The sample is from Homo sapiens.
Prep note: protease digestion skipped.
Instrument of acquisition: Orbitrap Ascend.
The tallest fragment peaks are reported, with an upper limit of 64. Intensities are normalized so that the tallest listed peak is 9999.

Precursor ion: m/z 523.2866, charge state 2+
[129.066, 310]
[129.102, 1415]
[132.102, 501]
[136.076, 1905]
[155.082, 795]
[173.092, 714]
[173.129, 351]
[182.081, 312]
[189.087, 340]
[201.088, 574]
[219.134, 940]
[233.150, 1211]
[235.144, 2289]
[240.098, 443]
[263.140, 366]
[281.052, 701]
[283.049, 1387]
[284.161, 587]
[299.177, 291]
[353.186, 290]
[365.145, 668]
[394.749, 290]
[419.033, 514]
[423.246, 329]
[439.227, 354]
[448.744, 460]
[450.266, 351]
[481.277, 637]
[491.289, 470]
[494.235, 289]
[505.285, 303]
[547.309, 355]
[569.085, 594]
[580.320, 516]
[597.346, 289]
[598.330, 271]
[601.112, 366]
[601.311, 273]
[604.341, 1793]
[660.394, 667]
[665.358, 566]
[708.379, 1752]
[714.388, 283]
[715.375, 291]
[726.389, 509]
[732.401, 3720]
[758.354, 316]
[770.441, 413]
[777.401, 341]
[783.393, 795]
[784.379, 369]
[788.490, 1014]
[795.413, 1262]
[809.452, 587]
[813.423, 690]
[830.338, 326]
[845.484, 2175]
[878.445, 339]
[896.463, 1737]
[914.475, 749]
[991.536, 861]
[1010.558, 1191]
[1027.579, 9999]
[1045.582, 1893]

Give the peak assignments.
- y1 +L, 132.10
- y2 +T, 233.15
- y5 +RQS, 604.34
- y6 +Q, 732.40
- y7 +I, 845.48
- y7++, 423.25
- b2 +EA, 201.09
- b5 +IQR, 598.33
- b6 +Q, 726.39
- b7 +S, 813.42
- b8 +T, 914.48
- y6-H2O, 714.39
- y6-NH3, 715.38
- b5-H2O, 580.32
- b6-H2O, 708.38
- b7-H2O, 795.41
- b8-H2O, 896.46
- a2, 173.09

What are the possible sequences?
{"EAIQRQSTL": "99%"}

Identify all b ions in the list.
b2, b5, b6, b7 and b8.

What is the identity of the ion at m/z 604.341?
Peak at m/z 604.341, assigned y5: the last 5 residues (RQSTL), charge 1+.

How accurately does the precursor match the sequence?
Since the calculated m/z is 523.2855, the error works out to +2.2 ppm.